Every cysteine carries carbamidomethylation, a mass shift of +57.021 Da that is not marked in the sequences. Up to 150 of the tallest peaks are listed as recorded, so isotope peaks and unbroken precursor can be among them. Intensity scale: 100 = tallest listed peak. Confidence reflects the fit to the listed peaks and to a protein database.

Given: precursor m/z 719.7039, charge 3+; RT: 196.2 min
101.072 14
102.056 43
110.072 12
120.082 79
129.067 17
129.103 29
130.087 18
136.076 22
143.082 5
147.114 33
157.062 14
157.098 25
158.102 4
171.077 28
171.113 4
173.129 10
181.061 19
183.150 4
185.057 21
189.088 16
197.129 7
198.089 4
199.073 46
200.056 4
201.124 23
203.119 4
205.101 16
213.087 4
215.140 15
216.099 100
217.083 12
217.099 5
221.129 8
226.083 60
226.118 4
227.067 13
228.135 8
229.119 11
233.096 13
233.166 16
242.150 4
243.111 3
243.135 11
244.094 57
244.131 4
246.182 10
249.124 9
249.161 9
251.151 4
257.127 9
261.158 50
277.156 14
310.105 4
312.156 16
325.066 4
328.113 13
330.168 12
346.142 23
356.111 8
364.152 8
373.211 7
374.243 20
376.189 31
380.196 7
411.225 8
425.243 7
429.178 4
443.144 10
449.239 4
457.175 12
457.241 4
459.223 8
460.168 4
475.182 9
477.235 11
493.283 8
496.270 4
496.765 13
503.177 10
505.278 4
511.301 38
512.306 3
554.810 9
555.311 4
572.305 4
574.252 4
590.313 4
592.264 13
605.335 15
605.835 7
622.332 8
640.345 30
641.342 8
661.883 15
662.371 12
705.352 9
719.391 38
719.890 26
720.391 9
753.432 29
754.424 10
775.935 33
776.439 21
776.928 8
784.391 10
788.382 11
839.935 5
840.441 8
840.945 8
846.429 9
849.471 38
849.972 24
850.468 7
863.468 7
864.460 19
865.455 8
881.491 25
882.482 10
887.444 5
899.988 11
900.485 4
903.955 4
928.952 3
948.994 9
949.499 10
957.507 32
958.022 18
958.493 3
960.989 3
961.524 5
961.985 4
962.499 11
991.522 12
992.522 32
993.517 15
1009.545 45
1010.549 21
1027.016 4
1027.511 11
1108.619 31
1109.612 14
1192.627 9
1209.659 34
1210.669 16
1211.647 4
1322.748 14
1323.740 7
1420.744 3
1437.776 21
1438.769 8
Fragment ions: 147.114 y1, 261.158 y2, 374.243 y3, 511.301 y4, 640.345 y5, 753.432 y6, 881.491 y7, 1009.545 y8, 505.278 y8++, 1108.619 y9, 554.810 y9++, 1209.659 y10, 605.335 y10++, 1322.748 y11, 661.883 y11++, 1437.776 y12, 775.935 y13++, 849.471 y14++, 899.988 y15++, 957.507 y16++, 244.094 b2, 460.168 b4, 129.103 y1-H2O, 130.087 y1-NH3, 244.131 y2-NH3, 622.332 y5-H2O, 863.468 y7-H2O, 864.460 y7-NH3, 991.522 y8-H2O, 992.522 y8-NH3, 496.270 y8-H2O++, 496.765 y8-NH3++, 1192.627 y10-NH3, 1420.744 y12-NH3, 948.994 y16-NH3++, 226.083 b2-H2O, 227.067 b2-NH3, 443.144 b4-NH3, 216.099 a2, 173.129 int. TV-CO, 189.088 int. N[Deamidated]T-CO, 197.129 int. LT-H2O, 199.073 int. N[Deamidated]T-H2O, 201.124 int. TV, 215.140 int. LT, 217.083 int. N[Deamidated]T, 221.129 int. TF-CO, 228.135 int. VQ, 229.119 int. LD, 242.150 int. QI, 243.135 int. IE, 249.124 int. TF, 251.151 int. HL, 257.127 int. QQ, 312.156 int. DLT-H2O, 330.168 int. DLT, 346.142 int. N[Deamidated]TF-H2O, 364.152 int. N[Deamidated]TF, 376.189 int. FLD, 380.196 int. IEH, 457.241 int. TVQQ, 477.235 int. N[Deamidated]TFL, 493.283 int. IEHL, 101.072 Imm-Q, 102.056 Imm-E, 110.072 Imm-H, 120.082 Imm-F, 512.306 y4 13C, 555.311 y9++ 13C, 605.835 y10++ 13C, 776.439 y13++ 13C, 849.972 y14++ 13C, 850.468 y14++ 13C2, 900.485 y15++ 13C, 949.499 y16-NH3++ 13C, 993.517 y8-NH3 13C, 1010.549 y8 13C, 1210.669 y10 13C, 1323.740 y11 13C, 1438.769 y12 13C
Top hit: NEN[Deamidated]TFLDLTVQQIEHLNK
Confidence in the match: 99%
PTMs: deamidation on N3 | Theoretical neutral mass: 2156.0750 Da | Intensity explained: 70% | Bonds covered: 16 of 17 | Source protein: UTP--glucose-1-phosphate uridylyltransferase (UGP2, Q16851) | Protein's organism: Homo sapiens | Measured neutral mass: 2156.090 Da

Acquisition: Species sampled: Homo sapiens. Sample conditions: method: Q Exactive, LC-MS/MS. For digestion, trypsin was used. Tandem mass spectra were obtained by HCD.